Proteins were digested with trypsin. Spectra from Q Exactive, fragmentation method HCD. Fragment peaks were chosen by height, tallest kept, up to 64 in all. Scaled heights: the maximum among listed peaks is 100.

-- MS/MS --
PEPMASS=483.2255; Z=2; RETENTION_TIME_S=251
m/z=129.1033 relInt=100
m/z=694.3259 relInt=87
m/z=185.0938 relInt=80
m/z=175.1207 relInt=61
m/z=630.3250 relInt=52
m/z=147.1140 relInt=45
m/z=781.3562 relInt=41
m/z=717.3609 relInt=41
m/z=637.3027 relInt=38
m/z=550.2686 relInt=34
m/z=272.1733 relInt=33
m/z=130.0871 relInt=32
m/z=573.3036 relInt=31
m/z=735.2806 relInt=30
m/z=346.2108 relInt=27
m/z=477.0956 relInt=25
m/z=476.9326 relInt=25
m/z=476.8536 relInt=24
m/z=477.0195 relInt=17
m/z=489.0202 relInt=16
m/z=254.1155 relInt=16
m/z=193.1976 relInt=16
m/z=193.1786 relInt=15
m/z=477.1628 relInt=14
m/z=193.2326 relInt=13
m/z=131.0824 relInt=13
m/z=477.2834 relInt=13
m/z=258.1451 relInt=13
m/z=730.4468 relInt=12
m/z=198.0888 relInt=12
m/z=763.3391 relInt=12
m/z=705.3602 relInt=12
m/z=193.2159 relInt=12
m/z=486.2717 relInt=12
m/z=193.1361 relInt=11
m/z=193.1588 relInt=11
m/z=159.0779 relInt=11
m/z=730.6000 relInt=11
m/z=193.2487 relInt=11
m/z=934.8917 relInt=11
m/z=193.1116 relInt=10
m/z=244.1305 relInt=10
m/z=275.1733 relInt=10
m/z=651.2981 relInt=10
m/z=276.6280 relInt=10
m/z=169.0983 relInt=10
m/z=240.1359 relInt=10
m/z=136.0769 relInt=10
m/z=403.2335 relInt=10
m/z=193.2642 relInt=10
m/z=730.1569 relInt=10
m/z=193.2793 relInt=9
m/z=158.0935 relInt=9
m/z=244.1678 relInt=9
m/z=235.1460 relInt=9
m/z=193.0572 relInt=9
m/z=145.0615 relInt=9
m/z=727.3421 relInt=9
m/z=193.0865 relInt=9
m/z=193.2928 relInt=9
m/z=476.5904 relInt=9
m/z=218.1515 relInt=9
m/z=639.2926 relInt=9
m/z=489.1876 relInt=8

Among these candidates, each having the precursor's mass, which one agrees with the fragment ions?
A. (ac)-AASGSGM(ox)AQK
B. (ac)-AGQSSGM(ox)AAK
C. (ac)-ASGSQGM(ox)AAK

Option A: (ac)-AASGSGM(ox)AQK.

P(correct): 99%
Matched peaks:
147.1140	y1+
275.1733	y2+
346.2108	y3+
550.2686	y5+
637.3027	y6+
694.3259	y7+
781.3562	y8+
185.0938	b2+
129.1033	y1-H2O+
130.0871	y1-NH3+
258.1451	y2-NH3+
486.2717	y5-CH4SO+
573.3036	y6-CH4SO+
630.3250	y7-CH4SO+
717.3609	y8-CH4SO+
763.3391	y8-H2O+
254.1155	b3-H2O+
244.1305	a3+